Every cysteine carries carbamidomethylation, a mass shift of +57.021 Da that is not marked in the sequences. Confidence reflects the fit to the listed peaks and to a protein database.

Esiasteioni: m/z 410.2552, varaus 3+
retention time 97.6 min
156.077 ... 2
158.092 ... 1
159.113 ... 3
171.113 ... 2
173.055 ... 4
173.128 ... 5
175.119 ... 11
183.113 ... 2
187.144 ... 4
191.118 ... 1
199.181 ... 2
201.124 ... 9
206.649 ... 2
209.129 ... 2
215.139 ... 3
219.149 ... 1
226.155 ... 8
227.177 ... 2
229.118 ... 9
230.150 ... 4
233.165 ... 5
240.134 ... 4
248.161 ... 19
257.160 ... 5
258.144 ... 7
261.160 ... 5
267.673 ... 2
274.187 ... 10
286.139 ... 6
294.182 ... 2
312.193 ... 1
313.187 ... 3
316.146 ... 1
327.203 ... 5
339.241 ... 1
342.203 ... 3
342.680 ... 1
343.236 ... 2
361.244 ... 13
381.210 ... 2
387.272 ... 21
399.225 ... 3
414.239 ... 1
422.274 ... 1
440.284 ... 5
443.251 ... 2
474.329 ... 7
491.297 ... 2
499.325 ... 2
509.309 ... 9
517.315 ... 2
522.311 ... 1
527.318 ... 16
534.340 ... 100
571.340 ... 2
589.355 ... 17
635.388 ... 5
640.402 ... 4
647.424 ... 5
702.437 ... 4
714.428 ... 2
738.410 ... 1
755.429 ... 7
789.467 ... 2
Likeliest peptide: KPTISLDLLTK
ID confidence: 0.99
Modifications: none
Chemical formula: C56H101N13O17
Theoretical neutral mass: 1227.7438 Da
Precursor error: -0.1 ppm
Intensity explained: 35%
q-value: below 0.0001
Source protein: Uncharacterized protein aq_1845 (aq_1845, O67699)
Protein positions: 212-222
Organism: Aquifex aeolicus
Neutral mass: 1227.744 Da
Ions assigned: 209.129 [b2-NH3+] | 226.155 [b2+] | 230.150 [y2-H2O+] | 248.161 [y2+] | 312.193 [b6-NH3++] | 327.203 [b3+] | 342.203 [internal-LDL] | 343.236 [y3-H2O+] | 361.244 [y3+] | 399.225 [internal-PTIS] | 422.274 [b4-H2O+] | 440.284 [b4+] | 443.251 [internal-DLLT] | 474.329 [y4+] | 499.325 [a5+] | 509.309 [b5-H2O+] | 527.318 [b5+] | 571.340 [y5-H2O+] | 589.355 [y5+] | 640.402 [b6+] | 702.437 [y6+] | 755.429 [b7+] | 789.467 [y7+]
Another precursor seems to contribute: DGIFLVR [z=2] - 173.055 [b2+] | 175.119 [y1+] | 274.187 [y2+] | 286.139 [b3+] | 387.272 [y3+] | 534.340 [y4+] | 647.424 [y5+]

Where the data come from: Sample origin: Aquifex aeolicus. Sample details: strain: VF5; material: cells; medium: SME mineral medium with thiosulfate under H2/CO2; time: late exponential phase; extract: total protein extract (5% SDS), S-Trap digestion. The peptides come from proteins digested with trypsin. Fragmentation was carried out by HCD, with Q Exactive as the instrument.